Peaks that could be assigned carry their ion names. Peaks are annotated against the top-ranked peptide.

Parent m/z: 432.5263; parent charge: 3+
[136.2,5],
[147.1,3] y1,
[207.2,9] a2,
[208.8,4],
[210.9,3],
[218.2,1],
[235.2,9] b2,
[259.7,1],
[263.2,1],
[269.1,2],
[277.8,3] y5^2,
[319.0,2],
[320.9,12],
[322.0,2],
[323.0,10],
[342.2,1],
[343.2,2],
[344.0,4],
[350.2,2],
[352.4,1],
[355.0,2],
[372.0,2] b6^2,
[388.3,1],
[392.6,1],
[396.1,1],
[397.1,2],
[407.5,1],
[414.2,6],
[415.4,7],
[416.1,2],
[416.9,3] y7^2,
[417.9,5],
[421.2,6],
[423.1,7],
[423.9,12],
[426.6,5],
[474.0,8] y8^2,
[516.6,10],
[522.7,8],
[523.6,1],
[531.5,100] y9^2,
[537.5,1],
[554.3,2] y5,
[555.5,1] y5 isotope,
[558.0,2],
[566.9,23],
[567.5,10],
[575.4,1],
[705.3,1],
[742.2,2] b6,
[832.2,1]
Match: YADNYDQAAHK
ID confidence: 0.99
Molecular formula: C56H78N16O20
Calculated monoisotopic mass: 1294.5578 Da
Species: Butyrivibrio fibrisolvens
Precursor neutral mass: 1294.557 Da
Stretches of unproven order: Y1-A2, Y5-D6, Q7-H10

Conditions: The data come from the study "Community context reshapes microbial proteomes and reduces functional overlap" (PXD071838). Seven gut bacterial species were grown in YCFA medium with wheat straw fiber or fructose as single cultures, pairwise cultures and four-member consortia to test how community partners reshape each species' proteome. Cell pellets and culture supernatants were profiled by GeLC-MS/MS or fractionated shotgun proteomics. Proteins were cut into peptides with trypsin. Precursors were fragmented using CID. Fragment tolerance: 0.5 m/z.